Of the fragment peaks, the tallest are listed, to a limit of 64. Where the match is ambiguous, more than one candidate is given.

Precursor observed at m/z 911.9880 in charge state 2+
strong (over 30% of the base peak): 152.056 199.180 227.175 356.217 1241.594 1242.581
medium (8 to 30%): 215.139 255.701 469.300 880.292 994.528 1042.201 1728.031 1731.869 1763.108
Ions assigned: 199.180 -> a2; 227.175 -> b2; 356.217 -> b3; 469.300 -> b4; 1241.594 -> y11
Likeliest peptide: LLELLGIDIDSYTTEK (45%) / LLEILGIDIDSYTTEK (45%)
Precursor neutral mass: 1821.961 Da

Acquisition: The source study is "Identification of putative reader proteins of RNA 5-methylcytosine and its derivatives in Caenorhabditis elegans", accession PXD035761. Sample species: Caenorhabditis elegans. The sample: material: whole worm lysate, RNA bait pulldown; time: gravid adult; medium: NGM plates with E. coli HB101. Enzyme: trypsin. What were the spectra measured on? Q Exactive. The software merged each recognised isotope cluster into one peak at charge 1.